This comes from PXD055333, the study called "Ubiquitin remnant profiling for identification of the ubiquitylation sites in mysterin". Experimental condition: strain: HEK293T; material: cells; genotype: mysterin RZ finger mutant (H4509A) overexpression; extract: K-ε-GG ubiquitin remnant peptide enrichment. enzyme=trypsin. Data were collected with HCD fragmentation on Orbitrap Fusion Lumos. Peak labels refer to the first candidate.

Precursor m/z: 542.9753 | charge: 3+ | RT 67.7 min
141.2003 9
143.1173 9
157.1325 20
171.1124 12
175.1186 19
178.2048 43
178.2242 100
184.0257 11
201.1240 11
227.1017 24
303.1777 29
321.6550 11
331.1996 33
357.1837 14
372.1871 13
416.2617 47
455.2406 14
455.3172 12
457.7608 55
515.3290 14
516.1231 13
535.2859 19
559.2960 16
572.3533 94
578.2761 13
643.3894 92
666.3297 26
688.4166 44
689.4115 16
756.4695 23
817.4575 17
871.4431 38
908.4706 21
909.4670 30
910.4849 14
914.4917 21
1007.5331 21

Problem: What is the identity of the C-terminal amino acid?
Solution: The residue is arginine (R).

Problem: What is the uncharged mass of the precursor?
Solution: 1625.904 Da, from (m/z − 1.00728) × 3.

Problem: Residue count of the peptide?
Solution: The peptide has 16 residues.

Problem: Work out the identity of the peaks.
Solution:
mz,ion
143.1173,a2
171.1124,b2
175.1186,y1
303.1777,y3
416.2617,y4
515.3290,y5
572.3533,y6
643.3894,y7
756.4695,y8
871.4431,b8

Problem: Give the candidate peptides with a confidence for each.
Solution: IGMNK(+114.04)GGVLAGVIGAR
Match probability: 99%

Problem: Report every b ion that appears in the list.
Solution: b2 and b8.

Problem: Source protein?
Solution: Adenylate cyclase type 3 (ADCY3, O60266), residues 1042 to 1057.

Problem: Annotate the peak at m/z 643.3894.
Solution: m/z 643.3894 = y7; the last 7 residues (AGVIGAR), charge 1+.